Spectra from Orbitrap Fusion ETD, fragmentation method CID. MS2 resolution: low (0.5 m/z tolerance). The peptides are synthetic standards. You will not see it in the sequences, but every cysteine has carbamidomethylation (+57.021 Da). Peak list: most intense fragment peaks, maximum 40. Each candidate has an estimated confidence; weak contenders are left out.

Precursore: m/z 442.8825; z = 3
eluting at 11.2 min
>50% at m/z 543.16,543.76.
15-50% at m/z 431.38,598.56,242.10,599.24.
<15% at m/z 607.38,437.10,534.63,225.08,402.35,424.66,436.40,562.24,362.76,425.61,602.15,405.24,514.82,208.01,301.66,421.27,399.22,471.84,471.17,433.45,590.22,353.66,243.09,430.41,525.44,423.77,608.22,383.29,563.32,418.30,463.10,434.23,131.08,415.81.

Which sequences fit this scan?
LQGSHNQCLNR (confidence 0.99)

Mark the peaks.
- b2-NH3, 225.08
- b2, 242.10
- y3, 402.35
- parent-H2O+++, 437.10
- y7++, 471.17
- y8++, 514.82
- y9-H2O++ or y9-NH3++, 534.63
- y9++, 543.16
- y4, 562.24
- y4 M+1, 563.32
- y10-H2O++ or y10-NH3++, 598.56
- y10++, 607.38

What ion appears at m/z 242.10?
The ion b2 gives the peak at m/z 242.10; it corresponds to the first 2 residues (LQ), charge 1+.

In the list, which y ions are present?
y3, y4, y7, y8, y9 and y10.

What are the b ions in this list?
b2.